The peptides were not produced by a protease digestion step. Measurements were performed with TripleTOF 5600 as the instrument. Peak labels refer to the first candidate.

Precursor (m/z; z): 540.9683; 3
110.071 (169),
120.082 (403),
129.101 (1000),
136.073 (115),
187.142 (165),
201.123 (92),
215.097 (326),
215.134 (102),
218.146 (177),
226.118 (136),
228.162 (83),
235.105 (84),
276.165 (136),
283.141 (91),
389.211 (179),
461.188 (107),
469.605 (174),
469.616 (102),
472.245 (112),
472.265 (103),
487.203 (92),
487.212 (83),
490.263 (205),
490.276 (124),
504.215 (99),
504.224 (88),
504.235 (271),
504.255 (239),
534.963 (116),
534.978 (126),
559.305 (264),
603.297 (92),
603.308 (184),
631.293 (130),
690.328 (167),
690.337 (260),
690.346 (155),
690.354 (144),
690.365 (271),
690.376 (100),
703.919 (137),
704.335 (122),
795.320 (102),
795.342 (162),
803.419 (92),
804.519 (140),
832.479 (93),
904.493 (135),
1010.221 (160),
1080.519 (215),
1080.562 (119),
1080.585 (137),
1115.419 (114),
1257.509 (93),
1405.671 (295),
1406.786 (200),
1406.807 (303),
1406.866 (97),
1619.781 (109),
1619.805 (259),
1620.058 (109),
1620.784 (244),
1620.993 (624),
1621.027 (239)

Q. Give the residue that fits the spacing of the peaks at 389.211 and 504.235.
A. Subtraction gives 115.024, which matches the residue mass of aspartate (D) (115.027).

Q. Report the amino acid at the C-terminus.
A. A, alanine.

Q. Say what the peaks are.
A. 218.146 -> y2; 389.211 -> y4; 504.235 -> y5; 603.308 -> y6; 690.346 -> y7; 803.419 -> y8; 904.493 -> y9; 1406.807 -> y13; 703.919 -> y13 2+; 469.605 -> y13 3+; 215.097 -> b2; 490.263 -> b4; 201.123 -> y2-NH3; 487.212 -> y5-NH3; 472.265 -> b4-H2O; 534.963 -> prec-H2O 3+; 120.082 -> immonium F

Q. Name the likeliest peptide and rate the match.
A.
* VDFKVKTISVDGNKA (high, 99%)